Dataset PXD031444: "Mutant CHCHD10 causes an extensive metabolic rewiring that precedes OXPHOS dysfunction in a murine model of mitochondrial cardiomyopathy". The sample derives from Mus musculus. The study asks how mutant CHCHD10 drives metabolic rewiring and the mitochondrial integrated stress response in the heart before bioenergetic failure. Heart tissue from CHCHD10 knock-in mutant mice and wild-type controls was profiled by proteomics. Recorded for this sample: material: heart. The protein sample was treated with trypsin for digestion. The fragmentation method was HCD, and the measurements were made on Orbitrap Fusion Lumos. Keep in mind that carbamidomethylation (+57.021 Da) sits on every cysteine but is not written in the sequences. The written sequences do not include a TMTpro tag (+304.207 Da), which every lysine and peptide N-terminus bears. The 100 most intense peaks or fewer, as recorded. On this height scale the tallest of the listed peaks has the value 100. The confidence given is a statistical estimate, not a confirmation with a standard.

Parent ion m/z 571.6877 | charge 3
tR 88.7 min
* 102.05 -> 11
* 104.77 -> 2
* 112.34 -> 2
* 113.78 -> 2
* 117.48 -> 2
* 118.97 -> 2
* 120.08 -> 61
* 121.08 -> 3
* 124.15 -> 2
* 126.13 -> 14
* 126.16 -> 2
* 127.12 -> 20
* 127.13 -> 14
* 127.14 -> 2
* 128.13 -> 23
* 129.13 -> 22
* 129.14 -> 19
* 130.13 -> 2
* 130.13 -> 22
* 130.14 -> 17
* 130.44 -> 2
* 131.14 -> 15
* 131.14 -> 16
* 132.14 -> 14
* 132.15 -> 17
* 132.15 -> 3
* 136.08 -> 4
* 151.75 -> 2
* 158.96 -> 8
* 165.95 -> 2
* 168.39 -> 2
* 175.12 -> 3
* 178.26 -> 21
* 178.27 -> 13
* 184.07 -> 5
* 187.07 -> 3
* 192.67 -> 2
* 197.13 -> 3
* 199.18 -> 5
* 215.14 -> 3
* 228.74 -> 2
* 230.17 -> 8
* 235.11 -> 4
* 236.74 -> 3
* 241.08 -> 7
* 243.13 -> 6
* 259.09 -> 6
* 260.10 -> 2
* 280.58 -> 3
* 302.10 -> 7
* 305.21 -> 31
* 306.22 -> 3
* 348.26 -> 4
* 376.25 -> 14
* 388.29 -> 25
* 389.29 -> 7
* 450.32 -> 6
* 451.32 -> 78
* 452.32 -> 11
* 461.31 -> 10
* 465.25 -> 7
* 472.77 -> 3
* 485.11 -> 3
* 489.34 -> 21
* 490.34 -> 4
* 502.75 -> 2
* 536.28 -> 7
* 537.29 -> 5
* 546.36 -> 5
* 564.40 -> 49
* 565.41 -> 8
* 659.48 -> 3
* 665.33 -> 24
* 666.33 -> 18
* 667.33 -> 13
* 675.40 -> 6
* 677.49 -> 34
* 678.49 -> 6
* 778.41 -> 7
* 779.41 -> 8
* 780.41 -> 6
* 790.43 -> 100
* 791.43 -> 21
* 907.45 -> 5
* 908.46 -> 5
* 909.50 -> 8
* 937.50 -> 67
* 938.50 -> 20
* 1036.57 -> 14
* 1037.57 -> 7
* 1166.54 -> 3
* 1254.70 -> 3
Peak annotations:
y1 451.32
y2 564.40
y3 677.49
b1 376.25
b2 489.34
b3 546.36
b4 675.40
b5 790.43
b6 937.50
b7 1036.57
y3-18 659.48
a1 348.26
a6 909.50
int GE 187.07
int GED 302.10
imm E 102.05
imm F 120.08
whole tag 305.21
reporter 126.13
reporter 127.12
reporter 127.13
reporter 127.14
reporter 128.13
reporter 129.13
reporter 129.14
reporter 130.13
reporter 130.13
reporter 130.14
reporter 131.14
reporter 131.14
reporter 132.14
reporter 132.15
reporter 132.15
imm F iso1 121.08
whole tag iso1 306.22
y1 iso1 452.32
b2 iso1 490.34
y2 iso1 565.41
y3 iso1 678.49
b5 iso1 791.43
b6 iso1 938.50
b7 iso1 1037.57
Rank 1: AIGEDFVLLK, confident, 99%
Chemical formula: C68[13C]14H135N13[15N]4O21
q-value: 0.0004
Protein match: Misshapen-like kinase 1 (Mink1, Q9JM52)
Residues: 773-782
Organism: Mus musculus
Observed mass: 1712.041 Da
Residues the ladder does not order: none